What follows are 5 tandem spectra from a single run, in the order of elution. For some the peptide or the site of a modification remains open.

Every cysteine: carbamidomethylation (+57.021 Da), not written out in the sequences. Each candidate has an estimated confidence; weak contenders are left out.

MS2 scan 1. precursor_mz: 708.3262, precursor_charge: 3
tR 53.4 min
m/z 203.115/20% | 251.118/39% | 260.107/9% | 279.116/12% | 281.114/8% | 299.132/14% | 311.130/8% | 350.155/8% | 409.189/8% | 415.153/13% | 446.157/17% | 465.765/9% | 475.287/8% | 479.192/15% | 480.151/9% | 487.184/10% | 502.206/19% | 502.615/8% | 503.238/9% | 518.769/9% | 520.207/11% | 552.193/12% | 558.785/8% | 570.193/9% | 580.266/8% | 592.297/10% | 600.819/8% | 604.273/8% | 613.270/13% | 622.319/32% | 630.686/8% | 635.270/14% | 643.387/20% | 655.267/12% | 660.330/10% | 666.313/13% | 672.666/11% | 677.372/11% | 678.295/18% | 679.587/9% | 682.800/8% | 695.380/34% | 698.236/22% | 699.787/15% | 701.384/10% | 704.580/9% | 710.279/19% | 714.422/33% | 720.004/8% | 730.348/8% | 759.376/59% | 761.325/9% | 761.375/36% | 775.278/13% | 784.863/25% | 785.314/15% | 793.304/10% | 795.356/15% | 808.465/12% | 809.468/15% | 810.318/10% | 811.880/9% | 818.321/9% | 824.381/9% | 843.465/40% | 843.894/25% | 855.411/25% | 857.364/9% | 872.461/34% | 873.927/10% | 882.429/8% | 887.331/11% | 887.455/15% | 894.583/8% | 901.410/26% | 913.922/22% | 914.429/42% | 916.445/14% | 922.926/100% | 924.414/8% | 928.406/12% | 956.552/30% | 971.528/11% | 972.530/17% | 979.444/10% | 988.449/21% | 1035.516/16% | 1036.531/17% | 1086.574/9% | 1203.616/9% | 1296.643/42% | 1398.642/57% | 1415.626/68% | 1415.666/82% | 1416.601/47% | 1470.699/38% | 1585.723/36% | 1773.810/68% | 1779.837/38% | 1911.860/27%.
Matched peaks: 251.118: a2+, 279.116: b2+, 350.155: b3+, 475.287: y4+, 622.319: y5+, 695.380: y6-CH4SO+, 759.376: y6+, 784.863: y13-NH3++, 808.465: y7-CH4SO+, 843.894: y14++, 872.461: y7+, 913.922: y16-H2O++, 914.429: y16-NH3++, 922.926: y16++, 971.528: y8-CH4SO+, 979.444: y17-H2O++, 988.449: y17++, 1035.516: y8+, 1296.643: y10+, 1470.699: y12+, 1585.723: y13+, 1773.810: y15+
Candidate peptides:
  FMASTDSSNFYLHM(+15.99)SQLK (99%)
Looks chimeric with: EAMQLEAGAGVAIR, charge 2, m/z 708.37; its peaks: 643.387: y7+, 714.422: y8+, 843.465: y9+, 901.410: b9+, 956.552: y10+

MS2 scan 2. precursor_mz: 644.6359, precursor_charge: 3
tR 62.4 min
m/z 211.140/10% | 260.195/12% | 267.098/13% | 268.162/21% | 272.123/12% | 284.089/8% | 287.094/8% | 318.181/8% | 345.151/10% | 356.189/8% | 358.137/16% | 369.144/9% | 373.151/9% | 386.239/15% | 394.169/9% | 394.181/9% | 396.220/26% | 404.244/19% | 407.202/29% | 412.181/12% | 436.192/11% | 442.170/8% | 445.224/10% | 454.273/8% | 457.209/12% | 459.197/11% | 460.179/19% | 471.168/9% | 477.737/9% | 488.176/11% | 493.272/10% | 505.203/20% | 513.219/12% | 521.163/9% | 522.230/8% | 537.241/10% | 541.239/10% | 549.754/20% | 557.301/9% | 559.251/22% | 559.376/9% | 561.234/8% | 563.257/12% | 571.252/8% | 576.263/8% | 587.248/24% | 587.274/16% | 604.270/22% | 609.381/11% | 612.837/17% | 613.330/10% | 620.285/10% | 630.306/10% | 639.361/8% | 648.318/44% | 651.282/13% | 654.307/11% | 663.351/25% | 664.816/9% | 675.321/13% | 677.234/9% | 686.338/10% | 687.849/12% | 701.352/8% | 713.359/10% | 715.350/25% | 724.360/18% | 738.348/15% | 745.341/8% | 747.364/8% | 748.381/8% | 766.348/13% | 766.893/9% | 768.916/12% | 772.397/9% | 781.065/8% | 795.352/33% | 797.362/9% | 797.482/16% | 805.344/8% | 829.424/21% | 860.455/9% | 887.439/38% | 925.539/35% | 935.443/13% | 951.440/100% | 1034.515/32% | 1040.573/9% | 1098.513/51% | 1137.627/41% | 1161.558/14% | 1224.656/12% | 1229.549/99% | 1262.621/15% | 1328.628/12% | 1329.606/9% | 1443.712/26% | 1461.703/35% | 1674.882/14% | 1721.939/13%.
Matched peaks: 272.123: b3+, 318.181: AFV internal, 358.137: DGNA internal, 369.144: b4-NH3+, 386.239: y3-H2O+, 404.244: y3+, 457.209: b5+, 541.239: y9-NH3++, 549.754: y9++, 587.248: b6-NH3+, 604.270: b6+, 630.306: y5-H2O+, 648.318: y5+, 664.816: y11++, 738.348: y12++, 795.352: y6+, 887.439: y8-CH4SO+, 951.440: y8+, 1034.515: y9-CH4SO+, 1098.513: y9+, 1229.549: y10+, 1328.628: y11+
Candidate peptides:
  VDGNAFVMFGVM(+15.99)EDEKK (99%)
Looks chimeric with: LPGLQVTSPDGAHTSVIIK, charge 3, m/z 645.03; its peaks: 260.195: y2+, 268.162: b3+, 559.376: y5+, 797.482: y7+, 925.539: y9+, 1040.573: y10+, 1137.627: y11+, 1224.656: y12+

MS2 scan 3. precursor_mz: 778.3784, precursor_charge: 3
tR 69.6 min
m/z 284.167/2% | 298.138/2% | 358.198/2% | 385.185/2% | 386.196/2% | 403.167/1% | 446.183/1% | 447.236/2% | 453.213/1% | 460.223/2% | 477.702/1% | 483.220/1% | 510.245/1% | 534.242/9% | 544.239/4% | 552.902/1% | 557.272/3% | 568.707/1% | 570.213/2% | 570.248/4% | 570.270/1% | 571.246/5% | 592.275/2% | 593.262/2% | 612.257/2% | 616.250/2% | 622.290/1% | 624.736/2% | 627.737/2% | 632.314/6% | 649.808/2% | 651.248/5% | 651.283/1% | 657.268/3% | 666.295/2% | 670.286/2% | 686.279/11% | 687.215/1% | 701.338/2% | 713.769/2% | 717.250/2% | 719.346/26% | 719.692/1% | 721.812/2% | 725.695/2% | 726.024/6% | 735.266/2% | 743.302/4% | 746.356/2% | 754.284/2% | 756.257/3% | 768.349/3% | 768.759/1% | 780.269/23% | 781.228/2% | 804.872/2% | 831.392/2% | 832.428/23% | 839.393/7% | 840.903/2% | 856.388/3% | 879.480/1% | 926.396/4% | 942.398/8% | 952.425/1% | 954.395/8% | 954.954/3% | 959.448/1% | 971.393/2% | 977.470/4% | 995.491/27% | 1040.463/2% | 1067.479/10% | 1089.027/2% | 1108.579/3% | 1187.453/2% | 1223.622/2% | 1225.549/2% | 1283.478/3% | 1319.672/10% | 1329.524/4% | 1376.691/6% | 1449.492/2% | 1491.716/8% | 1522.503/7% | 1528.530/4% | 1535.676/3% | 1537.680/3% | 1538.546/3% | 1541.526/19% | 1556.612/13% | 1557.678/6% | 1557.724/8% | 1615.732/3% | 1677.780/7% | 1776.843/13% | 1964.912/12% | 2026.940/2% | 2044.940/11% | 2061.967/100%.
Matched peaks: 284.167: y2+, 447.236: y3+, 557.272: b6+, 632.314: y5+, 701.338: y6-H2O+, 719.346: y6+, 746.356: y13++, 832.428: y7+, 839.393: y15++, 995.491: y8+, 1108.579: y9+, 1225.549: b13+, 1319.672: y11+, 1376.691: y12+, 1491.716: y13+, 1677.780: y15+, 1776.843: y16+, 1964.912: y18+, 2044.940: y19-NH3+, 2061.967: y19+
Candidate peptides:
  ASLPGMVADDGPNLYISNAYHK (99%)

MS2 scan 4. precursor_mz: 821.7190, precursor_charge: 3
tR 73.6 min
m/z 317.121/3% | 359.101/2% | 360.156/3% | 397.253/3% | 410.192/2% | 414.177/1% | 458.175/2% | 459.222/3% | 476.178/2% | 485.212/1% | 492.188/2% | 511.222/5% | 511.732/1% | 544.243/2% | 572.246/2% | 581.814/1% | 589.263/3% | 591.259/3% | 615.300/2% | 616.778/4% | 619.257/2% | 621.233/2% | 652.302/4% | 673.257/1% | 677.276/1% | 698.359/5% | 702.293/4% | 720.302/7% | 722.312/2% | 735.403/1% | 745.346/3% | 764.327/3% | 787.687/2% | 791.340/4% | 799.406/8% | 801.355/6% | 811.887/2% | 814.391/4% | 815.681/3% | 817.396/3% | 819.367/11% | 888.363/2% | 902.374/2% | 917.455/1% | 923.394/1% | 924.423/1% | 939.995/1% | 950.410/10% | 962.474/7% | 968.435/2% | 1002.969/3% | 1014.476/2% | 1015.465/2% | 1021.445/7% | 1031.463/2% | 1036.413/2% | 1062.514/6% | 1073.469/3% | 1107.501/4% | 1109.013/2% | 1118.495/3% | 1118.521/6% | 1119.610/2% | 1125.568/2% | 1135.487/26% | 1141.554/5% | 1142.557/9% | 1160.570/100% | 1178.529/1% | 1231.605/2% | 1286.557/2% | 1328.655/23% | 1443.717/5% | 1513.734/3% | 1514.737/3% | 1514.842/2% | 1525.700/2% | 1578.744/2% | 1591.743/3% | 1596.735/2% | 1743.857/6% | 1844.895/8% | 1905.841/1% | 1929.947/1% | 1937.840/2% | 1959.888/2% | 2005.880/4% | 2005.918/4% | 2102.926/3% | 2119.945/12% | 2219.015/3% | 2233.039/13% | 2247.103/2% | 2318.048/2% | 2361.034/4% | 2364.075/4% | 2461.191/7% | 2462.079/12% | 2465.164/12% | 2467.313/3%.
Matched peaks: 360.156: MLD internal, 397.253: y3+, 414.177: MANP internal, 459.222: b4+, 476.178: DCTV internal, 591.259: a5+, 619.257: b5+, 698.359: y5+, 702.293: b6-H2O+, 720.302: b6+, 799.406: y6+, 801.355: b7-H2O+, 814.391: y14-NH3++, 819.367: b7+, 950.410: b8+, 962.474: y7+, 1002.969: y17++, 1021.445: b9+, 1107.501: a10+, 1135.487: b10+, 1142.557: y9-H2O+, 1160.570: y9+, 1231.605: y10+, 1286.557: b12-NH3+, 1328.655: y11+, 1513.734: y13+, 1514.737: y13+ M+1, 1743.857: y15+, 1844.895: y16+, 2102.926: y18-NH3+, 2119.945: y18+, 2233.039: y19+, 2364.075: y20+
Candidate peptides:
  VMLDCTVMANPAPTYTWDHLK (99%)

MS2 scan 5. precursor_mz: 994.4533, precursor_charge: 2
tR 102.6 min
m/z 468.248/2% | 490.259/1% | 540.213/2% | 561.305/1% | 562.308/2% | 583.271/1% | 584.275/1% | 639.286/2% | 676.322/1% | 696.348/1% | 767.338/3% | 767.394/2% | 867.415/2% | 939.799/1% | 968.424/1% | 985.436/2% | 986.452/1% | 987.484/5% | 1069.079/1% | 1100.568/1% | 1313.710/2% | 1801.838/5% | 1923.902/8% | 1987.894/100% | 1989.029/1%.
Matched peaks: 540.213: y4+, 561.305: b5+, 583.271: y10-H2O++, 639.286: y5+, 676.322: b6+, 767.338: y6+, 985.436: prec-H2O++, 1801.838: y15+, 1987.894: prec+
Candidate peptides:
  ADFKVDEDTTVQVDM(+15.99)MK (45%)
  ADFKVDEDTTVQVDMM(+15.99)K (45%)
The fragments leave the site open.

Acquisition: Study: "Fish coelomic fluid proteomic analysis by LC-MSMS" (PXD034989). Protease: trypsin. Which instrument? timsTOF Pro.